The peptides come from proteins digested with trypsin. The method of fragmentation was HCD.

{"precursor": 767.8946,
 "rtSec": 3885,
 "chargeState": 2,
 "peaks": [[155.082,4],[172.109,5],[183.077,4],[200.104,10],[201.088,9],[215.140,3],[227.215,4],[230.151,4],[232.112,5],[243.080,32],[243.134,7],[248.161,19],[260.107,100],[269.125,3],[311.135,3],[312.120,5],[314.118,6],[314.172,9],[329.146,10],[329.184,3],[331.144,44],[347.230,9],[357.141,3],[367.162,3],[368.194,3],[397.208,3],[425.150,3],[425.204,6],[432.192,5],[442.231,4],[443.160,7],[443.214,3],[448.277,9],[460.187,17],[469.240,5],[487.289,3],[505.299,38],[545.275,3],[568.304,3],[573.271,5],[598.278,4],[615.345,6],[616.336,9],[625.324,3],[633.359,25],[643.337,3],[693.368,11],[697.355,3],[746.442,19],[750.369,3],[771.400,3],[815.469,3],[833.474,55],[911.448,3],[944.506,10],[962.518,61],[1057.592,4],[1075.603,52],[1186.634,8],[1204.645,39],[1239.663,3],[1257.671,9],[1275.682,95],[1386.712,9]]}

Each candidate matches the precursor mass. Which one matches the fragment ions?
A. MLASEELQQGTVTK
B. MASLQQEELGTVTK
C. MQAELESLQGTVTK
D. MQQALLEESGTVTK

C. Per candidate, the matched b and y ions number 5 for A, 4 for B, 15 for C and 6 for D.

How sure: 0.99
Annotation: 172.11 int. QA-CO; 183.08 int. AE-H2O; 200.10 int. QA; 201.09 int. AE; 215.14 int. EL-CO; 230.15 y2-H2O; 232.11 a2; 243.08 b2-NH3; 243.13 int. EL; 248.16 y2; 260.11 b2; 311.14 int. QAE-H2O; 314.12 b3-NH3; 314.17 int. AEL; 329.15 int. QAE; 329.18 int. SLQ; 331.14 b3; 347.23 y3; 432.19 a4; 442.23 int. QAEL; 443.16 b4-NH3; 443.21 int. AELE; 448.28 y4; 460.19 b4; 487.29 y5-H2O; 505.30 y5; 545.28 a5; 573.27 b5; 615.35 y6-H2O; 616.34 y6-NH3; 633.36 y6; 693.37 y13-H2O++; 746.44 y7; 815.47 y8-H2O; 833.47 y8; 944.51 y9-H2O; 962.52 y9; 1057.59 y10-H2O; 1075.60 y10; 1186.63 y11-H2O; 1204.65 y11; 1257.67 y12-H2O; 1275.68 y12; 1386.71 y13-NH3